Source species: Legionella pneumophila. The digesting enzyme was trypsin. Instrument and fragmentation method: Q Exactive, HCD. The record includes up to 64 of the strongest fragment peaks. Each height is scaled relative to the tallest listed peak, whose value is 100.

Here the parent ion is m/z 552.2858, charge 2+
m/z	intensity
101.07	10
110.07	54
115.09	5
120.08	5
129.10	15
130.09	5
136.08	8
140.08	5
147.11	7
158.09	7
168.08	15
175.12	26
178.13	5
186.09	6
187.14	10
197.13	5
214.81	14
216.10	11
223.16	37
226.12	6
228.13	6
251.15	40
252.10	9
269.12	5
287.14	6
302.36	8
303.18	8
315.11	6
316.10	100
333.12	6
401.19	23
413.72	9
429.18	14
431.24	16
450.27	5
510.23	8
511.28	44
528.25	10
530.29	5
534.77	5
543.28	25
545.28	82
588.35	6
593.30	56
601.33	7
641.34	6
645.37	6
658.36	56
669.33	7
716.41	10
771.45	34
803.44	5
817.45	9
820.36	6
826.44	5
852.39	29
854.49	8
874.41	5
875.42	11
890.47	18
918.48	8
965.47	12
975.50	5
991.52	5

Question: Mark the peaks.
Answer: y1 (175.12), y2 (303.18), y3 (431.24), y4 (545.28), y5 (658.36), y6 (771.45), y7 (918.48), y8 (975.50), b2 (186.09), b3 (333.12), y4-NH3 (528.25), y5-NH3 (641.34), y7-CH4SO (854.49), b2-H2O (168.08), b3-CH4SO (269.12), b3-H2O (315.11), b3-NH3 (316.10), b4-NH3 (429.18), a1 (101.07), a2 (158.09), precursor-H2O 2+ (543.28), internal-LN (228.13)

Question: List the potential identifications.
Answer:
* QGM[Oxidation]LLNQQR (prob. 0.99)